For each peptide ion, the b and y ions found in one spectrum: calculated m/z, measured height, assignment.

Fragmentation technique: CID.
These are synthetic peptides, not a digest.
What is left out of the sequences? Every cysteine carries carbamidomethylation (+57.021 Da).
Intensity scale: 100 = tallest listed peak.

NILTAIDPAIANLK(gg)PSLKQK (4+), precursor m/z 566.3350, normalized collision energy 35
228.1343:7 <b2>
341.2183:4 <b3>
442.2660:2 <b4>
451.9453:3 <y11^3>
471.7902:2 <y7^2>
507.9752:39 <y13^3>
513.3031:2 <b5>
528.3322:1 <y8^2>
546.3176:16 <y14^3>
584.0122:4 <y15^3>
585.3537:5 <y9^2>
607.6913:7 <y16^3>
620.8723:9 <y10^2>
626.3872:3 <b6>
641.3738:27 <y17^3>
677.4142:13 <y11^2>
679.0685:100 <y18^3>
700.4352:1 <y6>
712.9328:3 <y12^2>
716.7632:1 <y19^3>
741.4141:4 <b7>
761.4592:14 <y13^2>
818.9727:9 <y14^2>
875.5147:5 <y15^2>
909.5040:2 <b9>
911.0333:13 <y16^2>
961.5571:2 <y17^2>

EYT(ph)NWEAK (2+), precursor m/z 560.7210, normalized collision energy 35
218.1499:90 <y2>
293.1132:9 <b2>
347.1925:90 <y3>
414.6680:7 <y6^2>
474.1272:9 <b3>
496.1997:9 <y7^2>
533.2719:100 <y4>
588.1701:3 <b4>
647.3148:31 <y5>
774.2495:3 <b5>
828.3287:33 <y6>
903.2921:9 <b6>
974.3292:3 <b7>
991.3921:2 <y7>

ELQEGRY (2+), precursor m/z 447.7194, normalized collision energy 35
182.0812:20 <y1>
243.1339:6 <b2>
326.6561:37 <y5^2>
338.1823:12 <y2>
357.1825:3 <b6^2>
371.1925:4 <b3>
383.1981:2 <y6^2>
395.2037:100 <y3>
500.2351:4 <b4>
524.2463:74 <y4>
652.3049:19 <y5>
713.3577:8 <b6>

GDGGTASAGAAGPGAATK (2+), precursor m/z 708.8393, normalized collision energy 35
248.1605:3 <y2>
287.0986:3 <b4>
319.1976:4 <y3>
388.1463:1 <b5>
447.2562:3 <y5>
459.1834:6 <b6>
479.7513:1 <y12^2>
515.2698:9 <y13^2>
544.3090:33 <y6>
546.2155:4 <b7>
565.7936:9 <y14^2>
594.3044:10 <y15^2>
601.3304:100 <y7>
617.2526:22 <b8>
622.8151:9 <y16^2>
672.3675:64 <y8>
674.2740:13 <b9>
680.3286:6 <y17^2>
743.4046:18 <y9>
745.3111:10 <b10>
800.4261:93 <y10>
816.3483:25 <b11>
871.4632:33 <y11>
873.3697:18 <b12>
958.4952:66 <y12>
970.4225:3 <b13>
1027.4440:4 <b14>
1029.5323:19 <y13>
1098.4811:7 <b15>
1169.5182:7 <b16>
1270.5658:6 <b17>

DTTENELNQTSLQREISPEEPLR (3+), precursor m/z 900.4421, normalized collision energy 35
370.7005:4 <y6^2>
385.2558:6 <y3>
414.2165:2 <y7^2>
447.1722:3 <b4>
514.2984:5 <y4>
561.2151:2 <b5>
613.3304:22 <y10^2>
643.3409:3 <y5>
677.3597:19 <y11^2>
690.2577:9 <b6>
733.9017:18 <y12^2>
740.3937:46 <y6>
777.4177:38 <y13^2>
803.3417:8 <b7>
815.8870:5 <b14^2>
827.4258:100 <y7>
880.4083:29 <b15^2>
891.9709:12 <y15^2>
917.3847:2 <b8>
936.9503:37 <b16^2>
940.5098:23 <y8>
948.9923:61 <y16^2>
980.4664:23 <b17^2>
1005.5344:53 <y17^2>
1028.9927:2 <b18^2>
1045.4432:7 <b9>
1069.5524:17 <y9>
1093.5140:3 <b19^2>
1127.0771:57 <y19^2>
1146.4910:7 <b10>
1158.0353:6 <b20^2>
1191.5984:19 <y20^2>
1233.5229:4 <b11>
1242.1223:14 <y21^2>
1346.6071:2 <b12>
1474.6656:4 <b13>

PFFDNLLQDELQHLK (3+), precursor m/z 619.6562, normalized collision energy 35
245.1284:8 <b2>
260.1969:2 <y2>
384.2242:1 <y6^2>
392.1969:2 <b3>
397.2558:4 <y3>
441.7376:2 <y7^2>
505.7669:4 <y8^2>
507.2238:8 <b4>
525.3143:6 <y4>
562.3090:6 <y9^2>
638.3984:7 <y5>
675.8724:11 <y11^2>
733.3859:6 <y12^2>
734.3508:27 <b6>
767.4410:5 <y6>
799.3859:8 <b13^2>
806.9201:100 <y13^2>
847.4349:7 <b7>
855.9279:6 <b14^2>
880.4543:32 <y14^2>
882.4680:15 <y7>
975.4935:2 <b8>
1010.5266:12 <y8>
1090.5204:2 <b9>
1123.6106:2 <y9>
1219.5630:2 <b10>

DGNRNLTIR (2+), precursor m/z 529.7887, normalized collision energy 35
175.1190:2 <y1>
389.2507:1 <y3>
472.2752:100 <y8^2>
616.3777:2 <y5>
771.3744:2 <b7>
884.4584:4 <b8>

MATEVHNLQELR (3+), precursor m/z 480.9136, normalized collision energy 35
175.1190:9 <y1>
203.0849:12 <b2>
288.2030:10 <y2>
304.1326:2 <b3>
329.6978:1 <y5^2>
386.7192:3 <y6^2>
417.2456:5 <y3>
433.1751:2 <b4>
448.7184:2 <b8^2>
455.2487:5 <y7^2>
504.7829:27 <y8^2>
512.7477:2 <b9^2>
545.3042:9 <y4>
569.3042:17 <y9^2>
577.2690:2 <b10^2>
619.8280:100 <y10^2>
655.3466:61 <y11^2>
658.3882:3 <y5>
772.4312:3 <y6>

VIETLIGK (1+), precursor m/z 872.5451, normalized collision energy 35
317.2183:25 <y3>
342.2024:8 <b3>
430.3024:15 <y4>
443.2500:38 <b4>
531.3501:45 <y5>
556.3341:100 <b5>
660.3926:24 <y6>
669.4182:37 <b6>
726.4396:13 <b7>
773.4767:3 <y7>

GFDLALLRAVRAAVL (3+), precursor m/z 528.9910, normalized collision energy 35
205.0972:7 <b2>
231.1703:3 <y2>
320.1241:8 <b3>
428.2798:7 <y8^2>
433.2082:6 <b4>
443.7609:30 <b8^2>
479.2794:3 <b9^2>
484.8218:16 <y9^2>
504.2453:6 <b5>
541.3638:19 <y10^2>
576.8824:22 <y11^2>
606.8642:3 <b11^2>
617.3293:4 <b6>
628.4141:4 <y6>
633.4244:14 <y12^2>
642.3828:1 <b12^2>
677.9013:27 <b13^2>
690.9379:70 <y13^2>
699.4512:18 <y7>
727.4355:100 <b14^2>
730.4134:2 <b7>

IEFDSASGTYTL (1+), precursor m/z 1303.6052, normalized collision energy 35
497.2606:2 <y4>
505.2293:5 <b4>
554.2820:2 <y5>
592.2613:4 <b5>
641.3141:28 <y6>
663.2985:12 <b6>
712.3512:12 <y7>
750.3304:18 <b7>
799.3832:18 <y8>
807.3519:14 <b8>
908.3996:44 <b9>
914.4102:7 <y9>
1061.4786:28 <y10>
1071.4629:100 <b10>
1172.5106:89 <b11>
1190.5211:5 <y11>

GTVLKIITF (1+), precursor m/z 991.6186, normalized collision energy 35
371.2289:9 <b4>
499.3239:7 <b5>
612.4079:71 <b6>
621.3970:4 <y5>
725.4920:100 <b7>
734.4811:6 <y6>
826.5397:72 <b8>